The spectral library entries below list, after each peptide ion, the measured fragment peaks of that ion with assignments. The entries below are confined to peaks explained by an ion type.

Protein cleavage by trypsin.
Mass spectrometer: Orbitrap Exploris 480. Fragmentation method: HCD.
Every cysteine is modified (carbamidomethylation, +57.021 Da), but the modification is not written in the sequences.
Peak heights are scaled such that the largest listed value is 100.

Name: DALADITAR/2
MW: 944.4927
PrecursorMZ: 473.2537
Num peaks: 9
159.076 34 a2
175.119 11 y1
187.071 43 b2
300.155 26 b3
347.204 13 y3
460.287 24 y4
575.313 60 y5
646.351 100 y6
759.434 25 y7
How sure: almost certain

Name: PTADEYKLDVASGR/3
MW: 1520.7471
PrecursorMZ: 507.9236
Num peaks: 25
102.055 12 imm E
136.076 17 imm Y
171.113 53 a2
175.119 14 y1
181.097 12 b2-H2O
199.107 34 b2
245.076 9 int(DE)
252.134 9 b3-H2O
288.119 10 int(TAD)
292.165 12 int(YK)
316.114 12 int(ADE)
319.172 22 y3
385.171 17 b4
390.209 45 y4
489.277 53 y5
514.213 18 b5
604.304 100 y6
626.811 16 y11++
649.286 10 a6
662.331 43 y12++
677.275 14 b6
712.854 60 y13++
717.388 88 y7
845.483 27 y8
1008.547 13 y9
How sure: almost certain

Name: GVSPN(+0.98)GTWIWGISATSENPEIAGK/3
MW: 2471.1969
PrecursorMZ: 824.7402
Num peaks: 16
129.102 100 a2
147.113 47 y1
157.097 60 b2
159.092 57 imm W
186.123 74 y2-H2O
204.134 91 y2
275.172 68 y3
614.359 75 y6
728.395 61 y7
857.436 55 y8
913.434 55 b9
944.471 97 y9
980.486 49 y18++
1045.517 98 y10
1156.550 38 b11
1203.588 72 y12
How sure: highly likely